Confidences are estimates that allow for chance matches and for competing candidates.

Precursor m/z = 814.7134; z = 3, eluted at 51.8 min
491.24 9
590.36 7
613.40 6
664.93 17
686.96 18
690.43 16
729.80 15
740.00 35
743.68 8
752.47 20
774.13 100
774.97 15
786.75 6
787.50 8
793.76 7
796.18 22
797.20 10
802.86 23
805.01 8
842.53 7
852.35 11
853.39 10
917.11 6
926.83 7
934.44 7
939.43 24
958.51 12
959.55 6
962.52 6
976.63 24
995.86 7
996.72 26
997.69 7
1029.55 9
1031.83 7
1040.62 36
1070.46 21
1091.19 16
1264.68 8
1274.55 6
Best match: ARGPNNPGGISFGFMSDM(+15.99)VQTSR - high, 99%
Molecular formula: C102H160N32O34S2 | Mass error: -1.3 ppm | Matched intensity: 42% | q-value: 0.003 | Measured neutral mass: 2441.118 Da | Order taken from the database: A1-N6, P7-I10, S11-F12, D17-M18, S22-R23
Fragment assignments:
m/z 491.24: y4
m/z 590.36: y5
m/z 613.40: b13 2+
m/z 686.96: b14 2+
m/z 690.43: b7-NH3
m/z 752.47: b15 2+
m/z 796.18: b16 2+
m/z 852.35: y7
m/z 917.11: y17 2+
m/z 926.83: b18 2+
m/z 934.44: b10
m/z 939.43: y8
m/z 976.63: b19 2+
m/z 1040.62: b20 2+
m/z 1070.46: y9
m/z 1091.19: b21 2+
m/z 1274.55: y11

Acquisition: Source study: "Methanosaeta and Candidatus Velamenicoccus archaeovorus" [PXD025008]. Recorded for this sample: run type: fraction series; organism: Methanosaeta and Candidatus Velamenicoccus archaeovorus (enrichment culture); material: cells; medium: methanogenic medium with limonene as carbon source; fraction: gel slice 10. The digest was prepared with trypsin. For these measurements the instrument was LTQ Orbitrap Velos and fragmentation was done by CID. Fragment masses are of low resolution, good to about 0.5 m/z.